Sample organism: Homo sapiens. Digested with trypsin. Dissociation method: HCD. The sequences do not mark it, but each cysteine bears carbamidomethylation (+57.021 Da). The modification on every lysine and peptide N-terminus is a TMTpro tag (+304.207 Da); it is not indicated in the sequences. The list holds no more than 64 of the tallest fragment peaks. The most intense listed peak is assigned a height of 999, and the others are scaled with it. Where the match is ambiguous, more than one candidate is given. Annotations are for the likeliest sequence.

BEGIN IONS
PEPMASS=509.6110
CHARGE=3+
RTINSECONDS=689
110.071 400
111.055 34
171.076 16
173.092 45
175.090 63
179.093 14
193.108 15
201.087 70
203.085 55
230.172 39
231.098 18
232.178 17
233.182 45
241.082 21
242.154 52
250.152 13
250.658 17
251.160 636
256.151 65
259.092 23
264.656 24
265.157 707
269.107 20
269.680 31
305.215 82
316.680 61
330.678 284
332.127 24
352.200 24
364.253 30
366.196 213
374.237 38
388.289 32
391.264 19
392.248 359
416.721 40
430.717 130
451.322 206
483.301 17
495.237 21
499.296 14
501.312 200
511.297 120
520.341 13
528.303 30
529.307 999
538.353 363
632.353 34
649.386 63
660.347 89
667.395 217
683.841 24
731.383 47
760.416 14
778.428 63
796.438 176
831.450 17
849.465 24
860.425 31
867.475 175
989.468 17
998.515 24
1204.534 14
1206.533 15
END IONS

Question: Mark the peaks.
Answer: 529.31 -> b2+; 265.16 -> b2++; 110.07 -> immonium H; 538.35 -> y2+; 392.25 -> b1+; 330.68 -> b3++; 667.40 -> y3+; 366.20 -> b4++; 451.32 -> y1+; 501.31 -> a2+; 796.44 -> y4+; 867.48 -> y5+; 430.72 -> b5++; 511.30 -> b2-H2O+; 660.35 -> b3+; 305.22 -> whole tag; 201.09 -> int AE; 256.15 -> b2-H2O++; 778.43 -> y4-H2O+; 175.09 -> int MA-CO; 649.39 -> y3-H2O+; 203.09 -> int MA; 731.38 -> b4+; 173.09 -> int AE-CO; 632.35 -> a3+; 860.43 -> b5+; 269.68 -> y2++; 364.25 -> a1+; 332.13 -> int MAE; 998.52 -> y6+; 849.47 -> y5-H2O+; 259.09 -> int EE; 495.24 -> b6++; 241.08 -> int EE-H2O; 269.11 -> int HM; 231.10 -> int EE-CO; 989.47 -> b6+; 520.34 -> y2-H2O+

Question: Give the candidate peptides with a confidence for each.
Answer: SHMAEESK
Assignment confidence: 0.99
Next best: -

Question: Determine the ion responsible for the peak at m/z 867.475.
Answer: m/z 867.475 represents y5+, namely the last 5 residues (AEESK), charge 1+.

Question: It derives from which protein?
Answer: Cdc42-interacting protein 4 (TRIP10, Q15642), residues 180 to 187.

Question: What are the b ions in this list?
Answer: b1, b2, b3, b4, b5 and b6.

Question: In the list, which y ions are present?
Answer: y1, y2, y3, y4, y5 and y6.